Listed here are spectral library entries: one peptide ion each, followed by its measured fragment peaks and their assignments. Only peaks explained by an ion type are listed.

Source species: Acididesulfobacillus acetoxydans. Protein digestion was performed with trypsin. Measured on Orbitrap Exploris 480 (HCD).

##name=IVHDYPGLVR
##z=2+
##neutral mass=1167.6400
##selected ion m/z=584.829
478.75(1000) <y8++>
819.44(414) <y7>
704.41(320) <y6>
110.07(309) <H immonium>
541.35(247) <y5>
956.50(214) <y8>
253.09(149) <int HD>
528.29(131) <y9++>
185.17(129) <a2>
175.12(97) <y1>
350.22(87) <b3>
465.25(55) <b4>
237.14(47) <int VH>
469.75(45) <y8-H2O++>
416.16(41) <int HDY>
136.08(39) <Y immonium>
213.16(22) <b2>
1055.56(22) <y9>
352.16(19) <int VHD>
332.21(18) <b3-H2O>
444.29(17) <y4>
782.39(15) <b7>
//
Assignment confidence: confident, 99%

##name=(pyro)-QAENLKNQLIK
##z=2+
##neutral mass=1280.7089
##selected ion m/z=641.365
147.11(1000) <y1>
129.10(744) <y1-H2O>
909.45(694) <b8>
743.48(662) <y6>
260.20(528) <y2>
539.25(407) <b5>
615.39(390) <y5>
1022.53(382) <b9>
426.16(365) <b4>
130.09(362) <y1-NH3>
455.23(244) <b8++>
1005.50(239) <b9-NH3>
102.06(174) <E immonium>
398.17(141) <a4>
373.28(134) <y3>
781.40(121) <b7>
892.42(114) <b8-NH3>
469.28(109) <int NQLI>
428.79(102) <y7++>
//
Assignment confidence: confident, 99%

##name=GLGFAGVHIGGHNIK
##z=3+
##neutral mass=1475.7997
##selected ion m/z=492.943
143.12(1000) <a2>
653.86(580) <y13++>
625.34(350) <y6>
551.81(257) <y11++>
171.11(246) <b2>
875.49(194) <y8>
120.08(176) <F immonium>
738.43(168) <y7>
438.25(163) <y8++>
177.10(118) <int GF-CO>
516.29(118) <y10++>
129.10(108) <y1-H2O>
110.07(98) <H immonium>
228.13(68) <b3>
147.11(66) <y1>
205.10(52) <int GF>
333.16(51) <int GFAG>
422.22(50) <int GHNI>
365.19(49) <int HNI>
260.20(44) <y2>
1031.58(41) <y10>
374.24(36) <y3>
276.14(36) <int GFA>
486.94(36) <p-H2O+++>
645.35(33) <y13-NH3++>
487.78(28) <y9++>
130.09(26) <y1-NH3>
361.19(25) <b8-H2O++>
584.32(24) <b7-H2O>
//
Assignment confidence: confident, 99%

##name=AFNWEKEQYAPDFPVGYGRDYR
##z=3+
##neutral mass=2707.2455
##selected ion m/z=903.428
338.18(1000) <y2>
615.31(717) <y10++>
967.46(396) <y16++ iso1>
1031.00(301) <y17++>
966.96(299) <y16++>
1095.53(256) <y18++>
333.16(236) <b3>
1186.05(233) <b20++>
838.90(186) <y14++ iso1>
756.87(181) <y13++>
721.35(169) <y12++>
838.40(137) <y14++>
191.12(134) <a2>
897.76(132) <p-NH3+++>
120.08(123) <F immonium>
1245.59(115) <y20++>
219.11(111) <b2>
1188.56(96) <y19++>
905.41(92) <b7>
175.12(92) <y1>
894.42(82) <y15-NH3++ iso1>
1267.58(75) <b10>
519.24(74) <b4>
136.08(72) <Y immonium>
792.71(72) <y19+++>
1229.61(69) <y10>
1479.66(68) <b12>
301.13(63) <int NW>
631.26(62) <b5-NH3>
1065.51(61) <y9-NH3>
1177.55(61) <b20-NH3++>
273.14(60) <int NW-CO>
541.78(58) <y9++>
491.24(57) <a4>
1033.49(56) <b8>
1087.02(55) <y18-NH3++>
958.45(53) <y16-NH3++>
648.29(48) <b5>
893.92(48) <y15-NH3++>
430.17(47) <int NWE>
887.42(46) <b7-H2O>
262.12(44) <int FN>
879.75(44) <y21+++>
//
Assignment confidence: confident, 99%